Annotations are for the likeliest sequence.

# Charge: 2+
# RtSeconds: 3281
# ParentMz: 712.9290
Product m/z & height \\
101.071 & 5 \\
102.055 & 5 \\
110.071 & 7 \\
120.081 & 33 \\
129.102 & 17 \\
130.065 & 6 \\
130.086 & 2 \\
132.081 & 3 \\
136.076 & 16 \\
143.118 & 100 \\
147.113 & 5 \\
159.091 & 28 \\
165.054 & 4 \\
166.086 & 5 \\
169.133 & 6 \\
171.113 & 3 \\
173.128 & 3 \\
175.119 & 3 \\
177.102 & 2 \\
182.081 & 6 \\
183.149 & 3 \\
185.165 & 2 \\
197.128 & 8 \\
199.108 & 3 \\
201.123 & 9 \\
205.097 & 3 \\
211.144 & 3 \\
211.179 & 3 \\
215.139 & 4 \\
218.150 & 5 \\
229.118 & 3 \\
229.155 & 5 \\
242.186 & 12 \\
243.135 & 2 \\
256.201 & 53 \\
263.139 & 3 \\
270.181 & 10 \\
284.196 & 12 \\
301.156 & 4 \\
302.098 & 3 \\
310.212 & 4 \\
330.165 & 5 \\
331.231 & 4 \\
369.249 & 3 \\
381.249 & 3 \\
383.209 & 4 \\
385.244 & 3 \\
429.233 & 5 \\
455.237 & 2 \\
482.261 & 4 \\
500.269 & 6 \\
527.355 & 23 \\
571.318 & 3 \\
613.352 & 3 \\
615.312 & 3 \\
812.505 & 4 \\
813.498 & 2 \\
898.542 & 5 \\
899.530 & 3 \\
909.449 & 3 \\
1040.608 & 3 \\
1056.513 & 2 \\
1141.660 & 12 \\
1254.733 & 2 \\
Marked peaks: 147.113 -> y1 +K, 218.150 -> y2 +A, 331.231 -> y3 +I, 527.355 -> y5 +PV, 812.505 -> y7 +VW, 1040.608 -> y9 +DI, 1141.660 -> y10 +T, 1254.733 -> y11 +L, 171.113 -> b1 +(cam)-I, 284.196 -> b2 +L, 385.244 -> b3 +T, 500.269 -> b4 +D, 613.352 -> b5 +I, 129.102 -> y1-H2O, 130.086 -> y1-NH3, 201.123 -> y2-NH3, 482.261 -> b4-H2O, 143.118 -> a1, 256.201 -> a2, 169.133 -> PV-CO internal, 197.128 -> PV internal, 215.139 -> LT internal, 229.118 -> DI internal, 310.212 -> PVI internal, 330.165 -> LTD internal, 381.249 -> PVIA internal, 383.209 -> VWP internal, 429.233 -> TDIV internal, 159.091 -> imm(W)
Shortlist:
- (cam)-ILTDIVWPVIAK: 90%
PTMs: carbamidomethylation on the N-terminus
Elemental formula: C69H113N15O17
Intensity explained: 66%
Backbone bonds with an ion: 9 of 11

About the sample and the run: Recorded for this sample: material: liver. Cleaved with trypsin. Fragmentation used: HCD.